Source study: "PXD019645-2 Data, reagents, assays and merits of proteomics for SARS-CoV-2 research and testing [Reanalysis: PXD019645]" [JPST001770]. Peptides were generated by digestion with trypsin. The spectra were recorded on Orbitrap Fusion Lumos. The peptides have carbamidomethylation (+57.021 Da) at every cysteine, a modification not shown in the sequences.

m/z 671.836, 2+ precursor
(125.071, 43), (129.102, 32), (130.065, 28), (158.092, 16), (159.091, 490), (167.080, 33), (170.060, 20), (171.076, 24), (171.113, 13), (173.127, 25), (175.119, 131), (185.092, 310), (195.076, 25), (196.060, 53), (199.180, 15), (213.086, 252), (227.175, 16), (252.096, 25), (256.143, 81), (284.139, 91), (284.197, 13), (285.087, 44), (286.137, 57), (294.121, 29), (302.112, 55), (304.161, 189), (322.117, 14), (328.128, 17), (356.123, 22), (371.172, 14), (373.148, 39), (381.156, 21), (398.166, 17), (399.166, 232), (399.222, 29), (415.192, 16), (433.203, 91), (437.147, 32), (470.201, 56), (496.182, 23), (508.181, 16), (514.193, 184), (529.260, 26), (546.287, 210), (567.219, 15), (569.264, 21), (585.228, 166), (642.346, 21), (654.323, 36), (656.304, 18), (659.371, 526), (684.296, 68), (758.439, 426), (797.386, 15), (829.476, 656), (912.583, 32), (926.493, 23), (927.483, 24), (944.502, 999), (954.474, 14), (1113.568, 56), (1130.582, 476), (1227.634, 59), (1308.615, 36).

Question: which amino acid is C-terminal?
Arginine, written R.

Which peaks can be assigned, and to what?
944.502 y8; 829.476 y7; 659.371 y5; 159.091 immonium W; 1130.582 y9; 758.439 y6; 185.092 a2; 213.086 b2; 399.166 b3; 546.287 y4; 304.161 y2; 514.193 b4; 585.228 b5; 175.119 y1; 284.139 PW internal; 433.203 y3; 256.143 PW-CO internal; 684.296 b6; 1227.634 y10; 286.137 DAV internal; 470.201 PWDA internal; 302.112 WD internal; 373.148 WDA internal; 399.222 DAVL internal; 529.260 y4-NH3; 195.076 b2-H2O; 927.483 y8-NH3; 926.493 y8-H2O; 496.182 b4-H2O; 381.156 b3-H2O; 642.346 y5-NH3; 656.304 a6; 158.092 y1-NH3; 415.192 y3-H2O; 227.175 LL internal; 199.180 LL-CO internal; 567.219 b5-H2O; 797.386 b7; 371.172 a3; 284.197 AVL internal; 171.113 AV internal

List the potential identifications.
DPWDAVLLEER (99%)

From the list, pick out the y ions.
y1, y2, y3, y4, y5, y6, y7, y8, y9 and y10.